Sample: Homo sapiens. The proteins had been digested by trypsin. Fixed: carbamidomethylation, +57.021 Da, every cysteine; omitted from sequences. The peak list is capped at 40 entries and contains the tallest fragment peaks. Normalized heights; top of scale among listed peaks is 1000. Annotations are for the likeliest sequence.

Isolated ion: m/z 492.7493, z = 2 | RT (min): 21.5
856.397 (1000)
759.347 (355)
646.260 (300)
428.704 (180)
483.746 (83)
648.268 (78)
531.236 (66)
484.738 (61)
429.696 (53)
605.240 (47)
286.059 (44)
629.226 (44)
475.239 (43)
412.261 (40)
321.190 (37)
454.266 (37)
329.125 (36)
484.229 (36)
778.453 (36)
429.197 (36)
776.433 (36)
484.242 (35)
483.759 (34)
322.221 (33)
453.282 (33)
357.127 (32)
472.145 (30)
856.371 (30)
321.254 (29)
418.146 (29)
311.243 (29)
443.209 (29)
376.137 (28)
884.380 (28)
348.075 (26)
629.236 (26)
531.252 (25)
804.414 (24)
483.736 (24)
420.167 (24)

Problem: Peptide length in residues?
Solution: The peptide is 7 residues long.

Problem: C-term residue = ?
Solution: That is arginine (R).

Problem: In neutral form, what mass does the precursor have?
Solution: From (m/z − 1.00728) × 2 we get 983.484 Da.

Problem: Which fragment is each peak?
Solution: 418.15 y2 +Y(ph)R; 531.24 y3 +L; 646.26 y4 +D; 759.35 y5 +L; 856.40 y6 +P; 428.70 y6^2; 454.27 b4; 629.24 y4-17; 311.24 a3; 483.75 p-18^2; 484.24 p-17^2; 472.15 int. DLY(ph)

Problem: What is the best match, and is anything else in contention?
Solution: KPLDLY(ph)R
Conf.: very high, 99%
Other possibilities: none in contention

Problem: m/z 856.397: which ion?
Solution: m/z 856.397 is y6: the last 6 residues (PLDLYR), charge 1+.

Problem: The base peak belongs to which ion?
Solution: The signal at m/z 856.397 is annotated y6: the last 6 residues (PLDLYR), charge 1+.